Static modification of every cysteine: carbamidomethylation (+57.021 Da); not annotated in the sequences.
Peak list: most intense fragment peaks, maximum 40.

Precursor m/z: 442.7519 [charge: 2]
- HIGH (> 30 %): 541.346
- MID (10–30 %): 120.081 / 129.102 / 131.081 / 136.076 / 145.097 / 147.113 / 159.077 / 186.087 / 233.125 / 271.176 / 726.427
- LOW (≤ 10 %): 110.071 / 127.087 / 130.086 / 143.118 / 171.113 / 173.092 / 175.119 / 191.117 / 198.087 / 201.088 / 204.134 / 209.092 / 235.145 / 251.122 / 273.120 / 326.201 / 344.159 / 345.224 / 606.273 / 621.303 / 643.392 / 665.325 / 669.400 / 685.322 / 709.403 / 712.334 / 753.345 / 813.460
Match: ASGQPVGLR (prob. 0.99)
Chemical formula: C37H65N13O12
Precursor error: +1.9 ppm
Explained intensity: 55%
Backbone bonds with an ion: 6 of 8
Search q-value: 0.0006
Source protein: Glutamine--tRNA ligase (Qars1, Q8BML9)
Taxon: Mus musculus
Neutral mass: 883.489 Da
Cleavage: one end was not made by the enzyme
Fragment matches: [(131.081, "a(2)"), (143.118, "internal GL-CO"), (159.077, "b(2)"), (171.113, "internal GL"), (175.119, "y(1)"), (186.087, "internal GQ"), (198.087, "b(3)-H2O"), (271.176, "y(5)²⁺"), (273.120, "internal SGQ"), (344.159, "b(4)"), (345.224, "y(3)"), (541.346, "y(5)"), (669.400, "y(6)"), (709.403, "y(7)-NH3"), (726.427, "y(7)"), (813.460, "y(8)")]

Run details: The biological source of the sample is Mus musculus. Conditions of this sample: material: primary myoblasts; genotype: floxed control (Tnf flox); time: 2 days differentiation; extract: cytoplasmic protein fraction. The protein sample was treated with trypsin for digestion. Instrument: Orbitrap Exploris 480, HCD.